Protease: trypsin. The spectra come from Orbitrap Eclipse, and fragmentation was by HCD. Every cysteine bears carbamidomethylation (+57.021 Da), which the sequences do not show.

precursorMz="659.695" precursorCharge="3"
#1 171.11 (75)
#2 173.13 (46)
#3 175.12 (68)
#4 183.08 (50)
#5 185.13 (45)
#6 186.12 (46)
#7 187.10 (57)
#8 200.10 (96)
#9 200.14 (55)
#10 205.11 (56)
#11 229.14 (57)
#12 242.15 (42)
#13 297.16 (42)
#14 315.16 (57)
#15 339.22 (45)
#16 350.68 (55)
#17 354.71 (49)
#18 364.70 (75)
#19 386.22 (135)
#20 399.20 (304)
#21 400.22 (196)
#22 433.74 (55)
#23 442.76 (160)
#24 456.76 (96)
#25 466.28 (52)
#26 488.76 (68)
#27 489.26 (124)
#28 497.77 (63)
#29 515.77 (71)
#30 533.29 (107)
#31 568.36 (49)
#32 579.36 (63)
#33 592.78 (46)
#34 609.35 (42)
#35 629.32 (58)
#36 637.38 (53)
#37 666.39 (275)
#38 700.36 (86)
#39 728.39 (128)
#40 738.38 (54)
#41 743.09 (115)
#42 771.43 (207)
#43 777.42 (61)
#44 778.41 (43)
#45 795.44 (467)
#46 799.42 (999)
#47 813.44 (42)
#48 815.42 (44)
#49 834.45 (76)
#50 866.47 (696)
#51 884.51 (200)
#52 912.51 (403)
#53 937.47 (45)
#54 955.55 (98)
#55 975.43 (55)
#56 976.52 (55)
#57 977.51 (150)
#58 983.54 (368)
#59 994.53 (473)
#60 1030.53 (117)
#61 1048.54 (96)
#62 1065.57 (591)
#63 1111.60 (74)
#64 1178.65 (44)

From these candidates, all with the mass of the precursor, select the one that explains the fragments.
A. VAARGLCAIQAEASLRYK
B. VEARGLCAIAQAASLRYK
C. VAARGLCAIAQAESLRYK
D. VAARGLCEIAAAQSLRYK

Candidate C.

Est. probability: 0.99
Marked peaks: y3 +RYK = 466.28 | y4 +L = 579.36 | y5 +S = 666.39 | y6 +E = 795.44 | y7 +A = 866.47 | y7 2+ = 433.74 | y8 +Q = 994.53 | y8 2+ = 497.77 | y9 +A = 1065.57 | y9 2+ = 533.29 | y10 +I = 1178.65 | b2 +VA = 171.11 | b3 +A = 242.15 | b6 +RGL = 568.36 | b7 +C = 728.39 | b7 2+ = 364.70 | b8 +A = 799.42 | b8 2+ = 400.22 | b9 +I = 912.51 | b9 2+ = 456.76 | b10 +A = 983.54 | b11 +Q = 1111.60 | b16 2+ = 834.45 | y6-H2O = 777.42 | y6-NH3 = 778.41 | y8-H2O = 976.52 | y8-NH3 = 977.51 | y8-H2O 2+ = 488.76 | y8-NH3 2+ = 489.26 | y9-NH3 = 1048.54 | a8 = 771.43 | a9 = 884.51 | a10 = 955.55 | int. AI = 185.13 | int. AQ = 200.10